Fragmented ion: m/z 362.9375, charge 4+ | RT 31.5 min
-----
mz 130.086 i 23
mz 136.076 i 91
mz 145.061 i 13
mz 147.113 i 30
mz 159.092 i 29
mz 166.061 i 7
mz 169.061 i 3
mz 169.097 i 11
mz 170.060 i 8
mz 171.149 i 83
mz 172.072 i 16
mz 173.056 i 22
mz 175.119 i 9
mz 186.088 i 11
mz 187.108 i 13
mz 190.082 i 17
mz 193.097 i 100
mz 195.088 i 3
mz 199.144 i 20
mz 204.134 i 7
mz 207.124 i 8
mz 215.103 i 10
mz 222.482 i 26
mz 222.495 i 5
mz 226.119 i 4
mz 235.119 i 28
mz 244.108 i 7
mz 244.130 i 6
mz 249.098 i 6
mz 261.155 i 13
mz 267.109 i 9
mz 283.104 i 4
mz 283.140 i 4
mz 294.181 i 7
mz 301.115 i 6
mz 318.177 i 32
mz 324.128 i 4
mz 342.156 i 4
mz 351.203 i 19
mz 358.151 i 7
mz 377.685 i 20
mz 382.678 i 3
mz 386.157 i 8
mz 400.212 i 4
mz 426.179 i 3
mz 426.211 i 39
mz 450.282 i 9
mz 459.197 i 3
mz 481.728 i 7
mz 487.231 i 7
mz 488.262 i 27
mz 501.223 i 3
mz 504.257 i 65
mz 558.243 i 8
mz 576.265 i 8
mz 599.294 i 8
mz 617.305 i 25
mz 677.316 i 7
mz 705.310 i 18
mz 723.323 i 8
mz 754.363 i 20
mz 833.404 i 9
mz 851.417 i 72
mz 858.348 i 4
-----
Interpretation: VVVDGQPHEHGFK, confident
Mods: none
Chemical formula: C65H97N19O19
Protein match: Uricase (KK1_006267, A0A151U2U9)
Location: 116-128
Observed mass: 1447.721 Da
Identified fragments: y1-NH3 130.086, y1 147.113, a2 171.149, b2 199.144, int(GQP) 283.140, y2 294.181, int(DGQ) 301.115, int(EHG) 324.128, int(HGF) 342.156, y3 351.203, y6^2 377.685, y7^2 426.211, y8-NH3^2 481.728, y4 488.262, int(PHEH) 501.223, int(PHEHG) 558.243, y10^2 576.265, y5-H2O 599.294, y5 617.305, int(PHEHGF) 705.310, y6 754.363, y7-H2O 833.404, y7 851.417

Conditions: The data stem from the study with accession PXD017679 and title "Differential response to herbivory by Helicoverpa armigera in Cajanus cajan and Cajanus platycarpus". Origin (species): Cajanus cajan. The digest was prepared with trypsin. Instrument: Q Exactive HF.